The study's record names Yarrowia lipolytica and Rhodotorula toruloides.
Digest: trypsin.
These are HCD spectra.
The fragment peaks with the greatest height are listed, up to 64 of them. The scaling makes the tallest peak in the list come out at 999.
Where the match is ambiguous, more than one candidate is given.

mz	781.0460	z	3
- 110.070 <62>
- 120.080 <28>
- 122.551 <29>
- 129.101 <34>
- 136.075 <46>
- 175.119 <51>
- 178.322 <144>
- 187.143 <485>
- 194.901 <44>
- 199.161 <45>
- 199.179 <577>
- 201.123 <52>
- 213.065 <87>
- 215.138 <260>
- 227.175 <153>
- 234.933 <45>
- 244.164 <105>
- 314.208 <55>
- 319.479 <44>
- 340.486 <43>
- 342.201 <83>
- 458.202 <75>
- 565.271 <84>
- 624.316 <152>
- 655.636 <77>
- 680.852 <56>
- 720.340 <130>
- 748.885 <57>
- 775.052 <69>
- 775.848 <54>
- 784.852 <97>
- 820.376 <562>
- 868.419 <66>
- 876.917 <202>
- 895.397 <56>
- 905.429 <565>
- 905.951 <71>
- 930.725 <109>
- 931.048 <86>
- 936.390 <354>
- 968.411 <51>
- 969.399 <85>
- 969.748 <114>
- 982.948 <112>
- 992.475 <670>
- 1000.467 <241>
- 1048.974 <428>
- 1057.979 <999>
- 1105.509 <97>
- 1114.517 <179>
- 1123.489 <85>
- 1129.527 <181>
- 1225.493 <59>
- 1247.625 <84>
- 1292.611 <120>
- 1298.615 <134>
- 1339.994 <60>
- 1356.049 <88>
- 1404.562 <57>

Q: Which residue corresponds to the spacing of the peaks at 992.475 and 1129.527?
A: Gap: 137.052 | Match: histidine (H) | Residue mass: 137.059

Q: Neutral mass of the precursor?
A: From (m/z − 1.00728) × 3 we get 2340.116 Da.

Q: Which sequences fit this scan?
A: LIDW[Trp->Kynurenin]GLAEFYHPNTEYNVR
Chance of being right: 90%
Alternative assignments: none

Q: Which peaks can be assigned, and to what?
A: 110.07 [imm. H], 120.08 [imm. F], 136.08 [imm. Y], 175.12 [y1], 199.18 [a2], 227.18 [b2], 314.21 [a3], 342.20 [b3], 565.27 [y9++], 720.34 [y11++], 775.85 [y12-H2O++], 784.85 [y12++], 820.38 [y13++], 876.92 [y14++], 905.43 [y15++], 992.48 [y8], 1000.47 [y16++], 1048.97 [y17-H2O++], 1057.98 [y17++], 1105.51 [y18-H2O++], 1114.52 [y18++], 1129.53 [y9]